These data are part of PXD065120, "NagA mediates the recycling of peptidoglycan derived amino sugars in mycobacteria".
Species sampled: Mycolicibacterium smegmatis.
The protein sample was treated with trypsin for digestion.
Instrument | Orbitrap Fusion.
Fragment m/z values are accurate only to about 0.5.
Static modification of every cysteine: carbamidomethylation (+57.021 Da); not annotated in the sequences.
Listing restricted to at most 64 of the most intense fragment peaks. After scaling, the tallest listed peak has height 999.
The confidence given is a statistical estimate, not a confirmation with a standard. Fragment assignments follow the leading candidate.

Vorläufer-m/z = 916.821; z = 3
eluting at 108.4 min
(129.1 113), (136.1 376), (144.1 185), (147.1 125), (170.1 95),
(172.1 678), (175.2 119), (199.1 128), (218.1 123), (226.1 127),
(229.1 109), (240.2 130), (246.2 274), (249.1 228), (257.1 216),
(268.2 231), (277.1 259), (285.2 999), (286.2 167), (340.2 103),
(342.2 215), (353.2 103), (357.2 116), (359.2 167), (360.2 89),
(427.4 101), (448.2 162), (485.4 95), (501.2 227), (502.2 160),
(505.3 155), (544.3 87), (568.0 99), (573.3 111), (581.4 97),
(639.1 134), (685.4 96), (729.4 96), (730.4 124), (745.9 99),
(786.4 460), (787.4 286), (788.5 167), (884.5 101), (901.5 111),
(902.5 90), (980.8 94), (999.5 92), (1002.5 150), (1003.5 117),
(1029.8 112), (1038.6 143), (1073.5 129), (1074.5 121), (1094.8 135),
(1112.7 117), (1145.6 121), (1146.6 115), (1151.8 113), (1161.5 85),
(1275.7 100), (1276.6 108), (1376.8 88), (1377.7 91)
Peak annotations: y1 +K 147.1 | y2 +V 246.2 | y5 +YEF 685.4 | y7 +KA 884.5 | y8 +D 999.5 | y9 +I 1112.7 | y10 +Y 1275.7 | y11 +T 1376.8 | y12^2 +L 745.9 | y16^2 980.8 | y18^2 +ID 1094.8 | b2 +NG 172.1 | b3 +I 285.2 | b4 +Y 448.2 | y1-18 129.1 | y2-17 229.1 | y4-17 505.3 | b3-17 268.2 | b5-17 544.3 | a2 144.1 | a3 257.1 | imm Y 136.1 | y11 iso1 1377.7
Rank 1: NGIYIIDLQQTLTYIDKAYEFVK (confidence 0.99)
Modifications: none
Formula: C129H198N28O38
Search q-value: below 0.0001
Source protein: Small ribosomal subunit protein uS2 (rpsB, A0QVB8)
Protein's organism: Mycolicibacterium smegmatis
Observed mass: 2747.441 Da